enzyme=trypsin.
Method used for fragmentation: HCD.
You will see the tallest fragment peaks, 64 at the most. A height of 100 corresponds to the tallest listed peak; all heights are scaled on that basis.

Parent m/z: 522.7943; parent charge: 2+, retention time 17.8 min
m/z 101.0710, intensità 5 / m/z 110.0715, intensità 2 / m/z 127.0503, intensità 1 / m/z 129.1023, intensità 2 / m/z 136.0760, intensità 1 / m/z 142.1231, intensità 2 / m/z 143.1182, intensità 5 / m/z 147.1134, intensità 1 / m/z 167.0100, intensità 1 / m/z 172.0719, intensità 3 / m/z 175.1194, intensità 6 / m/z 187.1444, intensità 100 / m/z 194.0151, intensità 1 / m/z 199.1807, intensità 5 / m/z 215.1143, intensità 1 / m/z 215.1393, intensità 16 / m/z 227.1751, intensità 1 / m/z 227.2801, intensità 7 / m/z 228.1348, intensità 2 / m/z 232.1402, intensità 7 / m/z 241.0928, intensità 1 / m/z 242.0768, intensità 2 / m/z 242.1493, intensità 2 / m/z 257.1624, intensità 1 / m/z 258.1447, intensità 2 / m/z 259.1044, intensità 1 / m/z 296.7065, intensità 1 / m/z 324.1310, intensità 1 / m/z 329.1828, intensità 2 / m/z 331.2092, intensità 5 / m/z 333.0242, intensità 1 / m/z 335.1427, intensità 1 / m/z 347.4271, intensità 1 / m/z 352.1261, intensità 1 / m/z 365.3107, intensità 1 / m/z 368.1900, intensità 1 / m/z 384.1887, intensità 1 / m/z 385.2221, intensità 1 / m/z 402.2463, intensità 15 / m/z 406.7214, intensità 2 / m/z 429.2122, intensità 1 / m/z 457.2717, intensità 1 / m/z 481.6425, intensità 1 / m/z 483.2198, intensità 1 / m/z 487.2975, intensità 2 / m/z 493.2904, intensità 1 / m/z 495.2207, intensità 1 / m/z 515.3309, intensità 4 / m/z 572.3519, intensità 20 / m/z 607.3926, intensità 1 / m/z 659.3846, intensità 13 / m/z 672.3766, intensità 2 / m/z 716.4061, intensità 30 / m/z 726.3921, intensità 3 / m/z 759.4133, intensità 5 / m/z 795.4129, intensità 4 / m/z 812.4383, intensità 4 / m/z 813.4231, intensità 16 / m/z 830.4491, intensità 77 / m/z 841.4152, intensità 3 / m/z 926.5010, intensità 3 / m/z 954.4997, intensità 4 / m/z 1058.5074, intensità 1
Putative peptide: TLNGSGLAVGR
Probability: 99%
Modified residues: none | Chemical formula: C43H77N15O15 | Theoretical neutral mass: 1043.5724 Da | Error: +1.6 ppm | Bond coverage: 9 of 10 | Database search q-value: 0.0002 | Measured neutral mass: 1043.574 Da
Peaks accounted for: {"175.12": "y1", "232.14": "y2", "331.21": "y3", "402.25": "y4", "515.33": "y5", "572.35": "y6", "659.38": "y7", "716.41": "y8", "830.45": "y9", "215.14": "b2", "329.18": "b3", "215.11": "y2-NH3", "385.22": "y4-NH3", "812.44": "y9-H2O", "813.42": "y9-NH3", "406.72": "y9-H2O 2+", "926.50": "y10-NH3", "368.19": "b4-H2O", "187.14": "a2", "172.07": "NG internal", "228.13": "LN internal", "241.09": "NGS-H2O internal", "242.15": "GLA internal", "258.14": "SGL internal", "259.10": "NGS internal"}